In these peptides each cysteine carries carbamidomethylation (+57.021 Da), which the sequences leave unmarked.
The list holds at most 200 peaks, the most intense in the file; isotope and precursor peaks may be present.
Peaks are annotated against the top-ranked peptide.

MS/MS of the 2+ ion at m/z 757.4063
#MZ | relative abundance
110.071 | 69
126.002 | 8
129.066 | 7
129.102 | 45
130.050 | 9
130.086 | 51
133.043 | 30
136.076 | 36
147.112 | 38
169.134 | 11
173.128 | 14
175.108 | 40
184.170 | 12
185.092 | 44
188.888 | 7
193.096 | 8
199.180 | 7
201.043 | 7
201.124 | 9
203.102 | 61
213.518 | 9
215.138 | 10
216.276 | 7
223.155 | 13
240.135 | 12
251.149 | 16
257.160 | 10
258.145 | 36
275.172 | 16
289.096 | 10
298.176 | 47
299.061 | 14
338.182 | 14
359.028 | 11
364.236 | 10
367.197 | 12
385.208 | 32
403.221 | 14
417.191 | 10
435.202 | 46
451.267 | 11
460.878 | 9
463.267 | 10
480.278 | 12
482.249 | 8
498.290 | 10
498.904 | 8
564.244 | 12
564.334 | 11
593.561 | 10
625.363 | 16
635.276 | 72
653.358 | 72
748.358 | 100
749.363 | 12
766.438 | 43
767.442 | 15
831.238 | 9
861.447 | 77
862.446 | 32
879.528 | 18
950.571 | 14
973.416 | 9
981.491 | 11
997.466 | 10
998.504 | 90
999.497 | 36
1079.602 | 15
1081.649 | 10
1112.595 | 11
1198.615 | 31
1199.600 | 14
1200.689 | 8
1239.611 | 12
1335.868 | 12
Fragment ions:
ion	m/z
y_1	147.112
y_2	275.172
y_3	435.202
y_4	564.244
y_5	635.276
y_6	748.358
y_7	861.447
y_8	998.504
y_10	1198.615
b_2	203.102
b_4	403.221
b_6	653.358
b_7	766.438
b_8	879.528
b_9	950.571
b_10	1079.602
y_1-H2O	129.102
y_1-NH3	130.086
y_2-H2O	257.160
y_2-NH3	258.145
y_3-H2O	417.191
y_8-NH3	981.491
b_2-H2O	185.092
b_3-H2O	298.176
b_4-H2O	385.208
b_5-H2O	498.290
a_2	175.108
a_6	625.363
int. LS-CO	173.128
int. LS	201.124
int. TL	215.138
int. LH-CO	223.155
int. LH	251.149
int. CQ	289.096
int. SLH	338.182
int. LHI	364.236
int. LSLH	451.267
H immonium	110.071
C(cam) immonium	133.043
y_6 iso1	749.363
b_7 iso1	767.442
y_7 iso1	862.446
Peptide: TTLSLHIIAECQK (confidence 99%)
Modifications: only the fixed ones
Molecular formula: C65H112N18O21S
Mass error: +0.7 ppm
Share of listed intensity explained: 78%
Cleavages seen: 11 of 12
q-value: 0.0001
From protein: Protein RecA (recA, P42445)
Position in protein: 74-86
Measured neutral mass: 1512.798 Da
Stretches of unproven order: none

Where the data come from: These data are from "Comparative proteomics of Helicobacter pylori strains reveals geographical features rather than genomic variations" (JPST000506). The protease here was trypsin.